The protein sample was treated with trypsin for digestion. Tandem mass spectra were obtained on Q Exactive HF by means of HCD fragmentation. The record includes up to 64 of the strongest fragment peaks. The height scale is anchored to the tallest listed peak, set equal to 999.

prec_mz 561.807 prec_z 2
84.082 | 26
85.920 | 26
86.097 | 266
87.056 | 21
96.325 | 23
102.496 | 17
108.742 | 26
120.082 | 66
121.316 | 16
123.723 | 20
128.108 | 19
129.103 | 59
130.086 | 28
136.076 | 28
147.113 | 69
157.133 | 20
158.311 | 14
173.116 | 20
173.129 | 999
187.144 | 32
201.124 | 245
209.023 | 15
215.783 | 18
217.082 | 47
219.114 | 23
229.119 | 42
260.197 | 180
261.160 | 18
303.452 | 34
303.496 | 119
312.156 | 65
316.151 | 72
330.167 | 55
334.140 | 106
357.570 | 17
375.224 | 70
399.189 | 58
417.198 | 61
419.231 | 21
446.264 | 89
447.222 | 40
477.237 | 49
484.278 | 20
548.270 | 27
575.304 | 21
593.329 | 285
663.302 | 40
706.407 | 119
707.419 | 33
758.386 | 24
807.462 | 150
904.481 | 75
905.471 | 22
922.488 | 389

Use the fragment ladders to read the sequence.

Precursor (2+) at m/z 561.807: neutral mass 1121.599 Da.

The y-ion series, read from the C-terminus, with a start of 19.018 (water plus a proton):
y1 147.113: +128.095 = K
y2 260.197: +113.084 = L/I
y3 375.224: +115.027 = D
y4 446.264: +71.040 = A
y5 593.329: +147.065 = F
y6 706.407: +113.078 = L/I
y7 807.462: +101.055 = T
y8 922.488: +115.026 = D
Step from the last y ion to MH+: 200.12 = a gap that may be L/I + S, or T + V (this step gives no order)

The b series goes from the N-terminus, and its starting value is a proton (1.007):
b2 201.124: +200.117 = a gap that may be L/I + S, or T + V (this step gives no order)
b3 316.151: +115.027 = D
b4 417.198: +101.047 = T

What the steps support is (200.117 Da)DTLFADLK; they leave the rest open. Read L as L or I.

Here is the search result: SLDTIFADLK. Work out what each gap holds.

200.117 = SL (calculated 200.116)
Total: 1121.597 Da calculated, 1121.599 Da from the precursor.

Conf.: 99%
Annotation: 173.13 a2, 922.49 y8, 593.33 y5, 86.10 L/I immonium, 201.12 b2, 260.20 y2, 807.46 y7, 706.41 y6, 334.14 internal-FAD, 446.26 y4, 904.48 y8-H2O, 316.15 b3, 375.22 y3, 147.11 y1, 120.08 F immonium, 312.16 internal-LDT-H2O, 417.20 b4, 129.10 y1-H2O, 399.19 b4-H2O, 330.17 internal-LDT, 477.24 internal-DTIF, 217.08 internal-DT, 229.12 internal-LD, 447.22 internal-IFAD, 130.09 y1-NH3, 84.08 K-NH3 immonium, 219.11 internal-FA, 905.47 y8-NH3, 261.16 internal-IF